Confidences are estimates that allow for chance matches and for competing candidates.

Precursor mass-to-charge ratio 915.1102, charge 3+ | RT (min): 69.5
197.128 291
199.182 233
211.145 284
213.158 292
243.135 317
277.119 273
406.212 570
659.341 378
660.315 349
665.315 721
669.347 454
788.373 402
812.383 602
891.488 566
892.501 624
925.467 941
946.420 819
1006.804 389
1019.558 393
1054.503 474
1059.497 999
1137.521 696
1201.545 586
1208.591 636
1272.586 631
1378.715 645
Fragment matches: 406.21 y3 | 659.34 int PTYPTV | 665.32 y5 | 669.35 int PTVEEL | 812.38 y6 | 925.47 y7 | 1054.50 y8 | 1201.55 y9 | 1208.59 y10-CH4SO | 1272.59 y10
Rank 1: IAPTYPTVEELEQAM(+15.99)ELFC(+57.02)VC(+57.02)VK
Probability: 90%
Calculated monoisotopic mass: 2742.2955 Da
Bonds covered: 7 of 22
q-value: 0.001
From protein: Aminotransferase (ANACAC_01902, B0MEA7)
Protein's organism: Anaerostipes caccae
Measured neutral mass: 2742.309 Da

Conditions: Species listed for the study: Anaerostipes caccae and Pseudoramibacter alactolyticus. Sample conditions: material: cells; time: mid-exponential phase. The enzyme used for digestion was trypsin. Spectra were recorded on Q Exactive using HCD fragmentation.